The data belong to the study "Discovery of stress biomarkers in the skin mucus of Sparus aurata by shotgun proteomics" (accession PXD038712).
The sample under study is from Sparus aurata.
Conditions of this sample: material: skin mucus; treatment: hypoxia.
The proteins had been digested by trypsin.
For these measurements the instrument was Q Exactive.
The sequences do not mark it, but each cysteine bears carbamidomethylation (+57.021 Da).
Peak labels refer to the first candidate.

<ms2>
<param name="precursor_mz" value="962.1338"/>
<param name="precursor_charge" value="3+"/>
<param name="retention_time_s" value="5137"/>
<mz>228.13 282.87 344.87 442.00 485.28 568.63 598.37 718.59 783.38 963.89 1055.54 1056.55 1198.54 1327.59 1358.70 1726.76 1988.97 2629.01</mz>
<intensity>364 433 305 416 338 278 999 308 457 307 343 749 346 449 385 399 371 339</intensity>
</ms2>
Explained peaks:
| m/z | ion |
|---|---|
| 783.38 | y7 |
| 1198.54 | y11 |
| 1327.59 | y12 |
| 1726.76 | y16 |
| 485.28 | b5 |
| 598.37 | b6 |
| 1358.70 | b13 |
Likeliest peptide: GRTGLIPSNYVAEQAESVDNPMHEAAK
Confidence: high
PTMs: none
Calculated mass: 2883.3821 Da
Error: -0.9 ppm
Share of listed intensity explained: 44%
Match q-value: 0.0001
From protein: Osteoclast-stimulating factor 1 (OSTF1, A0A671UW34)
Location: 56-82
Measured neutral mass: 2883.380 Da
Order not fixed by the main ion series: G1-L5, P7-V11, A12-E13, Q14-A15, S17-N20, P21-K27